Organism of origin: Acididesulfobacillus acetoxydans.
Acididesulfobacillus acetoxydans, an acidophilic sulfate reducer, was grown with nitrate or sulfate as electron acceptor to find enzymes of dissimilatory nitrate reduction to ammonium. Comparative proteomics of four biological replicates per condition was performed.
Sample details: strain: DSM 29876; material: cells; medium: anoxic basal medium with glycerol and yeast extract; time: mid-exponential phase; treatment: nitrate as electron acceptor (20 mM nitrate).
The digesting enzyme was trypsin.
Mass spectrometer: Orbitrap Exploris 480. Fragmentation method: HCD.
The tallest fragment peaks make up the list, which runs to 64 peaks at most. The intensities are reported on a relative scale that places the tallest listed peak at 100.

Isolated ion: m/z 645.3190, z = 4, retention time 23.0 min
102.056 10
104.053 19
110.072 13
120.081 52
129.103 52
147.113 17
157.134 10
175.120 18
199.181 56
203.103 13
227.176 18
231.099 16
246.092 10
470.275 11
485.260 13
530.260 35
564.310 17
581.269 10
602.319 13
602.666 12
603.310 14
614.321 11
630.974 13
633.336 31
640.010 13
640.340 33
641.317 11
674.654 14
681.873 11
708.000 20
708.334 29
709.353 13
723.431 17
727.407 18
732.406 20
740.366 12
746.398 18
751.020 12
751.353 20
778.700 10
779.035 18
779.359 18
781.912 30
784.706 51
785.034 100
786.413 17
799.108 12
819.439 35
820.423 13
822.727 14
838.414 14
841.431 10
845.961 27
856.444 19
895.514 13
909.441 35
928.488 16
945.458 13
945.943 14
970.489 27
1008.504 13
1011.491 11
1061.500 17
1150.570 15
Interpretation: LLTETMGFMRENADKTHEAVER
Confidence in the match: good, 90%
Modified residues: none
Formula: C108H176N32O37S2
Monoisotopic mass: 2577.2316 Da
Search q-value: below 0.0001
Organism: Acididesulfobacillus acetoxydans
Stretches of unproven order: T5-M6, G7-D14, E18-E21
Annotated peaks:
- Imm-E, 102.06
- Imm-M, 104.05
- Imm-H, 110.07
- Imm-F, 120.08
- y1, 175.12
- a2, 199.18
- b2, 227.18
- y8(2+), 485.26
- y5, 603.31
- y18(3+), 708.00
- y18(3+)+i, 708.33
- y6, 740.37
- y19(3+), 751.02
- y19(3+)+i, 751.35
- y20(3+), 784.71
- y20(3+)+i, 785.03
- y7, 841.43
- y16(2+), 945.46
- y18(2+), 1061.50
Probable second peptide in the scan: KAVEEGLENFSVYSVHK (3+, m/z 646.00): y1 147.11, y4 470.28, b6 614.32, y5 633.34, b7 727.41, y6 732.41, y7 819.44, b8 856.44, b9 970.49